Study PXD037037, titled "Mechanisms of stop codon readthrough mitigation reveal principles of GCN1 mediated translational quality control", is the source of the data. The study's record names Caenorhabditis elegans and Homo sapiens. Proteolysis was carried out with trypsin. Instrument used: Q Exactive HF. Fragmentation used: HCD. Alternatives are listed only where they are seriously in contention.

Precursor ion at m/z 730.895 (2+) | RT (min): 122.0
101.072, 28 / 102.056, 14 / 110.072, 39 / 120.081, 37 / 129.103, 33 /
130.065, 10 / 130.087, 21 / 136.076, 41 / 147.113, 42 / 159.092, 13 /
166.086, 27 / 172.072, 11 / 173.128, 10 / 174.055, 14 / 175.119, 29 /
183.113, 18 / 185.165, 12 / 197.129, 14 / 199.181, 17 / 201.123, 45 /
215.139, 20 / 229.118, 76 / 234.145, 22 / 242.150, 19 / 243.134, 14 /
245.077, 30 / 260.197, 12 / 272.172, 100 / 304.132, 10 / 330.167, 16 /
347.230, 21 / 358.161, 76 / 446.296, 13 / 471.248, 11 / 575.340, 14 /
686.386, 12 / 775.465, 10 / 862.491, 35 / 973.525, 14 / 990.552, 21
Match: IDELQSSIEVLSK (prob. 0.99)
Backbone bonds with an ion: 10 of 12; Source protein: HoloCentric chromosome binding Protein (hcp-1, O76447); Protein's organism: Caenorhabditis elegans
Assigned peaks:
229.12	b2
358.16	b3
201.12	a2
147.11	y1
862.49	y8
129.10	y1-H2O
245.08	internal-DE
101.07	Q immonium
234.15	y2
990.55	y9
347.23	y3
130.09	y1-NH3
215.14	internal-EL-CO
242.15	internal-LQ
330.17	a3
575.34	y5
102.06	E immonium
243.13	internal-EL
973.53	y9-NH3
446.30	y4
471.25	b4
775.47	y7